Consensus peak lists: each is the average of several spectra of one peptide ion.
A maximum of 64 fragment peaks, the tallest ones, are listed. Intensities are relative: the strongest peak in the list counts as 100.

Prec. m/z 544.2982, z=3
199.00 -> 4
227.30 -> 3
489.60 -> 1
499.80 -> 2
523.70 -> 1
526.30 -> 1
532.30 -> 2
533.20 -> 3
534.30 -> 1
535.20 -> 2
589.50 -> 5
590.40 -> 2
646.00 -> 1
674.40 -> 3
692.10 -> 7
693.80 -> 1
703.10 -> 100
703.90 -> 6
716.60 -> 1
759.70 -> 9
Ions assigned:
533.20 y9 2+
589.50 y10 2+
674.40 y12 2+
703.10 y13 2+
759.70 y14 2+
227.30 b2
Candidates, best first: {"ILGGLLSSYHLSQDK": "firm"}
Modified residues: none | Chemical formula: C73H119N19O23 | Bonds covered: 5 of 14 | Source protein: Endoplasmic reticulum mannosyl-oligosaccharide 1,2-alpha-mannosidase (SPAC2E1P5.01c, Q9P7C3) | Organism: Schizosaccharomyces pombe

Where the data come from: Sample: Schizosaccharomyces pombe. Fragmentation by CID. Expect fragment mass errors of up to 0.5 m/z.